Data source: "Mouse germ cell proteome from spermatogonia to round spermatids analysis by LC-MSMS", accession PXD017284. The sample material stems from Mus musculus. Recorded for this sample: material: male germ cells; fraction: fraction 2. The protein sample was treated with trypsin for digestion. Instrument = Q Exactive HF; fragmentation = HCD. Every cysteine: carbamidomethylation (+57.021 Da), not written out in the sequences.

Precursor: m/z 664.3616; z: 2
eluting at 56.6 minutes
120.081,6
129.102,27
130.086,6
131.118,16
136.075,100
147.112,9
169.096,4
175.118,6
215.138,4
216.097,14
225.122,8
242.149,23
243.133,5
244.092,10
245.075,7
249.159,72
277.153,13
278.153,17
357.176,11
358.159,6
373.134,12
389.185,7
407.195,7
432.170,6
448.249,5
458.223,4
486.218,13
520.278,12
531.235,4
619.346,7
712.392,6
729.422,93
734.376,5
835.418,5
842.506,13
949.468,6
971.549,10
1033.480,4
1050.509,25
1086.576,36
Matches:
1. IQDEIPALSVSR, confident
Elemental formula: C57H98N16O20
Calculated mass: 1326.7143 Da
Error: -4.3 ppm
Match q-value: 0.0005
Protein: 26S proteasome regulatory subunit 6B (Psmc4, P54775)
Stretches of unproven order: I1-Q2, P6-L8, S9-S11
Identified fragments:
175.118,y1
225.122,b2-NH3
242.149,b2
357.176,b3
358.159,int DEI
373.134,int QDE
448.249,y4
458.223,a4
486.218,b4
712.392,y7-NH3
729.422,y7
842.506,y8
971.549,y9
1086.576,y10